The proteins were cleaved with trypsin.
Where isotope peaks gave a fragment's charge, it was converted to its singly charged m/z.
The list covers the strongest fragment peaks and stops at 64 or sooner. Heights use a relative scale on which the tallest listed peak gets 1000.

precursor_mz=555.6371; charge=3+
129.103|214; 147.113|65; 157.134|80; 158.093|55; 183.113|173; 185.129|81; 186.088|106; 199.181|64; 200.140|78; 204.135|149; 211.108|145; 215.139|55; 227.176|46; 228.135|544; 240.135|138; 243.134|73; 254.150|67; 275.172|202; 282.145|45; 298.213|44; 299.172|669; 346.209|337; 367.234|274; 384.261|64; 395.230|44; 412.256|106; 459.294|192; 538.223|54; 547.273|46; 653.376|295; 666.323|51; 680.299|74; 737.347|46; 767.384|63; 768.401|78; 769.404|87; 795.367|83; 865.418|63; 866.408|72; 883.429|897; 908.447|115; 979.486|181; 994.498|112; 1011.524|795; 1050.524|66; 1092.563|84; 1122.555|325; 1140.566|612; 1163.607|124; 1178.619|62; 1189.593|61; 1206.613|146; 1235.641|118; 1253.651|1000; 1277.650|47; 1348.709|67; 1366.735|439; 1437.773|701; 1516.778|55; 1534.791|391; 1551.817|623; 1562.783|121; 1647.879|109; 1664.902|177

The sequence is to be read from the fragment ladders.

The precursor ion at m/z 555.6371 carries charge 3+, so its neutral mass is 1663.889 Da.

The y ladder begins at 19.018 (water plus a proton) and is read from the C-terminus:
y1 147.113: +128.095 = K
y2 204.135: +57.022 = G
y3 275.172: +71.037 = A
y4 346.209: +71.037 = A
y5 459.294: +113.085 = L/I
y7 653.376: +194.082 = a gap, perhaps G + H
y8 768.401: +115.025 = D
y9 883.429: +115.028 = a mass that would fit D
y10 1011.524: +128.095 = K
y11 1140.566: +129.042 = E
y12 1253.651: +113.085 = L/I
y13 1366.735: +113.084 = L/I
y14 1437.773: +71.038 = A
y15 1551.817: +114.044 = N
End of the y ladder to MH+: 113.08 = L/I

From a start of one proton (1.007), the b ions read from the N-terminal end:
b2 228.135: +227.128 = a gap, perhaps A + R, or L/I + N, or Q + V
b3 299.172: +71.037 = A
b4 412.256: +113.084 = L/I
b(n) 1206.613: +794.357 = an open gap

Combined: LNALLEK[115.028]D[194.082]LAAGK. These steps give only the mass of each gap. L is written for L/I.

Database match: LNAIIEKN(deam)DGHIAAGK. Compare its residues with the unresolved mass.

N(deam) accounts for the 115.028 gap (calc. 115.027).
GH accounts for the 194.082 gap (calc. 194.080).
The peptide's calculated mass is 1663.889 Da.

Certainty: confident
Assigned peaks: 129.10 is y1-H2O | 147.11 is y1 | 157.13 is int. AI-CO | 158.09 is int. NA-CO | 185.13 is int. AI | 186.09 is int. NA | 199.18 is int. II-CO | 200.14 is a2 | 204.14 is y2 | 211.11 is b2-NH3 | 215.14 is int. IE-CO | 227.18 is int. II | 228.14 is b2 | 243.13 is int. IE | 275.17 is y3 | 282.15 is b3-NH3 | 298.21 is int. AII | 299.17 is b3 | 346.21 is y4 | 384.26 is a4 | 395.23 is b4-NH3 | 412.26 is b4 | 459.29 is y5 | 653.38 is y7 | 768.40 is y8 | 865.42 is y9-H2O | 866.41 is y9-NH3 | 883.43 is y9 | 994.50 is y10-NH3 | 1011.52 is y10 | 1122.56 is y11-H2O | 1140.57 is y11 | 1178.62 is a11 | 1189.59 is b11-NH3 | 1206.61 is b11 | 1235.64 is y12-H2O | 1253.65 is y12 | 1366.74 is y13 | 1437.77 is y14 | 1534.79 is y15-NH3 | 1551.82 is y15 | 1664.90 is p